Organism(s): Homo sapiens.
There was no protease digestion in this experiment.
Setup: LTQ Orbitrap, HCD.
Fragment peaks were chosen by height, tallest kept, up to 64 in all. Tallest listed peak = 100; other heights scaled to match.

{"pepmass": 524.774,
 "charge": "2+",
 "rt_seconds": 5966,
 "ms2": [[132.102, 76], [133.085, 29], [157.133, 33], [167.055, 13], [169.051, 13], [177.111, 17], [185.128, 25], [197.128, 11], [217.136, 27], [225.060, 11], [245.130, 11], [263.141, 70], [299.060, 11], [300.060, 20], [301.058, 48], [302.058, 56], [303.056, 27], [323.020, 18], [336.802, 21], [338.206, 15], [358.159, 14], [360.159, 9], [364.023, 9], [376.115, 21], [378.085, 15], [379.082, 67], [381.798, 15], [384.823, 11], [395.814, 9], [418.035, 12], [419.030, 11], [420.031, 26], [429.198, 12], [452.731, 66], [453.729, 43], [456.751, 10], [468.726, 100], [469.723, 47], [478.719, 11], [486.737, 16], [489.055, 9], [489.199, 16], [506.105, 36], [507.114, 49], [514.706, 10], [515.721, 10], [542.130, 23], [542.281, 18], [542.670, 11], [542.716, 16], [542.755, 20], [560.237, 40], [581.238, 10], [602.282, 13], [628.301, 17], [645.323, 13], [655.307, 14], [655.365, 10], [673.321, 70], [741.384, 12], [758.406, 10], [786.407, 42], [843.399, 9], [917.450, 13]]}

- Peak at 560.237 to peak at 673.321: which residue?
  The observed gap, 113.084, agrees with the residue mass of leucine or isoleucine (L/I), 113.084.

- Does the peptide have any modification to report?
  Modifications to report: none.

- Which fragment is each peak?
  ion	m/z
y1 +L	132.102
y2 +M	263.141
b2 +AL	185.128
b5 +MDE	560.237
b6 +I	673.321
b7 +L	786.407
b8 +M	917.450
y2-H2O	245.130
b6-H2O	655.307
a2	157.133
a6	645.323
a7	758.406
DEI internal	358.159
LMD internal	360.159
MDE internal	376.115
LMDE internal	489.199

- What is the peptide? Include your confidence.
  1) ALMDEILML	high, 90%

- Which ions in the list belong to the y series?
  y1 and y2.

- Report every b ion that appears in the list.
  b2, b5, b6, b7 and b8.